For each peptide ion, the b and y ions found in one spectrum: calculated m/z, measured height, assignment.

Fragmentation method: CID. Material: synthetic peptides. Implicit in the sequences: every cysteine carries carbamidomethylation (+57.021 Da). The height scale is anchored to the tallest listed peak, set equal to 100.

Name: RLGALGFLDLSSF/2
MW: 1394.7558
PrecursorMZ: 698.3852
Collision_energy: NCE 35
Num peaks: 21
253.118 1 y2
284.682 1 b6^2+
340.150 2 y3
453.234 2 y4
511.335 4 b5
528.814 2 b10^2+
568.261 3 y5
568.357 3 b6
572.330 4 b11^2+
615.846 100 b12^2+
681.345 8 y6
715.425 2 b7
828.414 7 y7
828.509 7 b8
885.435 2 y8
943.536 4 b9
998.519 3 y9
1056.620 11 b10
1126.578 1 y11
1143.652 6 b11
1230.684 2 b12

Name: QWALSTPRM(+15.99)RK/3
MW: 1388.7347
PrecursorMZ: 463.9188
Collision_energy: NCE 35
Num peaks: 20
147.113 2 y1
152.111 1 y2^2+
303.679 2 y4^2+
315.145 3 b2
352.205 5 y5^2+
386.182 4 b3
402.729 20 y6^2+
446.245 100 y7^2+
470.754 2 b8^2+
499.266 3 b4
502.787 40 y8^2+
538.306 52 y9^2+
544.271 1 b9^2+
586.298 2 b5
606.350 1 y4
622.322 4 b10^2+
631.345 5 y10^2+
687.346 3 b6
784.399 2 b7
804.451 1 y6

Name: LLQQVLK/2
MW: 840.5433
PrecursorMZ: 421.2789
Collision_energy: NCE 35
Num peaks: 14
147.113 6 y1
227.175 35 b2
244.166 1 y4^2+
260.197 7 y2
308.195 5 y5^2+
355.234 5 b3
359.265 3 y3
364.737 4 y6^2+
483.293 1 b4
487.324 14 y4
582.361 6 b5
615.382 100 y5
695.445 12 b6
728.466 10 y6

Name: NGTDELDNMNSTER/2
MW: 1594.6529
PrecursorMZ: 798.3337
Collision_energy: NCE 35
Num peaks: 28
273.119 3 b3
304.162 8 y2
388.146 7 b4
405.209 11 y3
426.187 2 y7^2+
483.701 1 y8^2+
492.241 31 y4
517.189 11 b5
540.243 5 y9^2+
606.284 62 y5
630.273 12 b6
662.278 3 y11^2+
712.802 13 y12^2+
737.325 38 y6
741.312 62 y13^2+
745.300 27 b7
851.368 53 y7
859.343 4 b8
966.395 100 y8
990.383 14 b9
1079.479 56 y9
1104.426 8 b10
1191.458 6 b11
1208.521 19 y10
1292.506 1 b12
1323.548 26 y11
1421.549 4 b13
1424.596 1 y12

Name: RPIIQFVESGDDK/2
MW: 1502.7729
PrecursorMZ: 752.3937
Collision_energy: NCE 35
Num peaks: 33
254.161 3 b2
262.140 28 y2
367.245 5 b3
375.169 6 y7^2+
377.167 5 y3
378.232 2 b6^2+
434.188 9 y4
448.703 1 y8^2+
480.329 8 b4
492.287 1 b8^2+
512.733 1 y9^2+
521.220 52 y5
535.803 2 b9^2+
564.314 2 b10^2+
569.275 2 y10^2+
608.388 16 b5
621.828 4 b11^2+
625.817 2 y11^2+
650.263 20 y6
674.343 3 y12^2+
679.341 28 b12^2+
755.456 5 b6
854.525 44 b7
896.400 12 y8
983.567 81 b8
1024.458 5 y9
1070.599 16 b9
1127.621 12 b10
1137.542 6 y10
1242.648 100 b11
1250.626 4 y11
1347.679 20 y12
1357.675 45 b12

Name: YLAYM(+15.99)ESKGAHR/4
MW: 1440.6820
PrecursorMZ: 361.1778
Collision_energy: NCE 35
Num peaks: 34
128.410 1 y3^3+
147.417 1 y4^3+
156.593 1 y2^2+
175.119 2 y1
190.115 1 y5^3+
192.111 1 y3^2+
219.126 2 y6^3+
220.622 1 y4^2+
262.140 1 y7^3+
277.155 11 b2
284.669 1 y5^2+
311.152 1 y8^3+
312.178 1 y2
328.185 2 y6^2+
348.192 2 b3
365.506 1 y9^3+
383.215 5 y3
389.185 100 y10^3+
392.707 4 y7^2+
423.197 1 b11^3+
426.880 17 y11^3+
440.236 2 y4
466.224 17 y8^2+
501.734 1 b8^2+
511.255 1 b4
547.756 5 y9^2+
568.331 1 y5
583.275 1 y10^2+
634.292 1 b11^2+
655.363 1 y6
658.291 1 b5
784.406 1 y7
787.333 1 b6
931.441 1 y8

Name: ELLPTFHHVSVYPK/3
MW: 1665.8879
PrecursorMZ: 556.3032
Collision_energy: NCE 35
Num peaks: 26
243.134 3 b2
244.166 1 y2
297.168 1 y5^2+
346.703 1 y6^2+
356.218 2 b3
407.229 1 y3
415.232 1 y7^2+
453.271 1 b4
483.761 3 y8^2+
488.256 1 b8^2+
506.297 1 y4
537.790 1 b9^2+
557.296 1 y9^2+
593.329 4 y5
607.819 8 y10^2+
656.346 100 y11^2+
692.398 1 y6
701.387 1 b6
712.888 20 y12^2+
760.898 1 b13^2+
829.457 1 y7
838.446 1 b7
966.516 1 y8
975.505 1 b8
1113.584 1 y9
1260.674 1 b11

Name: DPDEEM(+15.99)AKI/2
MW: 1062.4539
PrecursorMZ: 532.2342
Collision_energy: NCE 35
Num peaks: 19
213.087 15 b2
260.197 17 y2
304.160 1 y5^2+
328.114 21 b3
331.234 12 y3
368.681 1 y6^2+
426.194 10 y7^2+
457.157 36 b4
466.687 66 b8^2+
474.721 64 y8^2+
478.269 19 y4
586.199 16 b5
607.312 52 y5
733.234 27 b6
736.355 34 y6
804.272 100 b7
851.382 53 y7
932.367 58 b8
948.434 1 y8

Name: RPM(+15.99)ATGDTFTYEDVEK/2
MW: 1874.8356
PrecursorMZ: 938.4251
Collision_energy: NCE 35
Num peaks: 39
276.155 6 y2
375.224 29 y3
401.197 2 b3
423.692 1 b8^2+
472.234 4 b4
490.251 37 y4
497.227 1 b9^2+
515.740 1 y8^2+
547.750 8 b10^2+
566.264 2 y9^2+
573.281 4 b5
619.293 18 y5
629.282 9 b11^2+
630.303 4 b6
693.803 8 b12^2+
738.330 2 y13^2+
745.330 84 b7
751.317 26 b13^2+
782.357 32 y6
800.851 16 b14^2+
846.377 15 b8
860.375 3 y15^2+
865.372 17 b15^2+
883.404 18 y7
993.446 52 b9
1030.473 21 y8
1094.494 46 b10
1131.520 100 y9
1246.547 2 y10
1257.557 29 b11
1303.569 4 y11
1386.599 38 b12
1404.617 4 y12
1475.654 7 y13
1501.626 64 b13
1600.695 46 b14
1622.689 6 y14
1719.742 6 y15
1729.737 29 b15

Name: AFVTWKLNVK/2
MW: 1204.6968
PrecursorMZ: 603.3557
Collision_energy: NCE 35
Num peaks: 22
219.113 28 b2
246.181 5 y2
301.205 1 y5^2+
318.181 11 b3
360.224 14 y3
367.205 1 b6^2+
394.245 8 y6^2+
419.229 12 b4
444.769 40 y7^2+
473.308 39 y4
494.303 100 y8^2+
530.303 2 b9^2+
567.837 26 y9^2+
605.308 1 b5
733.403 2 b6
787.482 61 y6
846.487 12 b7
888.530 96 y7
960.530 9 b8
987.599 36 y8
1059.599 16 b9
1134.667 1 y9